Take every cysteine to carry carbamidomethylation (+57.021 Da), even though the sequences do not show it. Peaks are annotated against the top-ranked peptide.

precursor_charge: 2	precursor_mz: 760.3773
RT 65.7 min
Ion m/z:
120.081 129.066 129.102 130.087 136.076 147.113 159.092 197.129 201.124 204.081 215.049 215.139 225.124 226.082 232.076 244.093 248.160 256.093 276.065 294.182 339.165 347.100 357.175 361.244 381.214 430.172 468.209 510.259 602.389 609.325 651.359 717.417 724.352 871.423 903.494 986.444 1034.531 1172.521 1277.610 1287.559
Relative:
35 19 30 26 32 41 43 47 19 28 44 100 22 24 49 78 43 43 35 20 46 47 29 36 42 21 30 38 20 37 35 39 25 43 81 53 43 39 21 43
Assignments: 147.113 y1, 248.160 y2, 361.244 y3, 602.389 y5, 717.417 y6, 903.494 y7, 1034.531 y8, 1277.610 y10, 357.175 b3, 129.102 y1-18, 130.087 y1-17, 225.124 b2-18, 339.165 b3-18, 468.209 b4-18, 215.139 a2, 226.082 internal-NE-18, 244.093 internal-NE, 430.172 internal-WDQ, 159.092 W immonium
First choice: EINEMWDQIITK, 99%
Modified residues: none
Theoretical neutral mass: 1518.7388 Da
Error: +0.8 ppm
Share of listed intensity explained: 50%
Bonds covered: 9 of 11
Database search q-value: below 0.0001
Source protein: Spectrin alpha chain (alpha-Spec, P13395)
Residues: 1264-1275
Order not shown by the fragments: E1-I2, Q8-I9
Further peaks fit a co-eluting peptide: ACDWDFDVESFK (2+, m/z 759.81): 232.076 b2, 294.182 y2, 347.100 b3, 381.214 y3, 510.259 y4, 609.325 y5, 724.352 y6, 871.423 y7, 986.444 y8, 1172.521 y9, 1287.559 y10

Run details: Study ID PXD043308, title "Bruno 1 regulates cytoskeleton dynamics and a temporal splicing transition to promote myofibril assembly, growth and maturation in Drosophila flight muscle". Organism: Drosophila melanogaster. Sample conditions: material: flight muscle. Peptides were generated by digestion with trypsin. These are HCD spectra acquired on Q Exactive HF.